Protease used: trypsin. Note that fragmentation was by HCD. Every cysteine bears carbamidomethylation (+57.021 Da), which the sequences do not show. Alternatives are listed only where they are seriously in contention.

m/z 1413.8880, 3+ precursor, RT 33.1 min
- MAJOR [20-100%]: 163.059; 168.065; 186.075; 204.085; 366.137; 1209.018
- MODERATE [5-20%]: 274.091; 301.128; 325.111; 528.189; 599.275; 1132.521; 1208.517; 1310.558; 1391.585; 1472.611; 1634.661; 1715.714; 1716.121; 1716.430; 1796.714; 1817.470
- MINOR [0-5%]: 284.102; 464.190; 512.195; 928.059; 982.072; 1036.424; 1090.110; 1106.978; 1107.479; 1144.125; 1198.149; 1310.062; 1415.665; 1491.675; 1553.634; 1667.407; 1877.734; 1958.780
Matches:
1) YHYNGSLMDGTLFDSSYSR plus an N-glycan near 2027 Da; its composition is open [probable]
Matched peaks:
168.065: oxonium HexNAc-2H2O
186.075: oxonium HexNAc-H2O
204.085: oxonium HexNAc
301.128: b2
366.137: oxonium HexHexNAc
464.190: b3
528.189: oxonium Hex2HexNAc
599.275: y5
1106.978: Y0++
1107.479: Y0++ iso1
1132.521: y10
1208.517: Y1++
1209.018: Y1++ iso1
1310.062: Y2++
1310.558: Y2++ iso1
1491.675: y13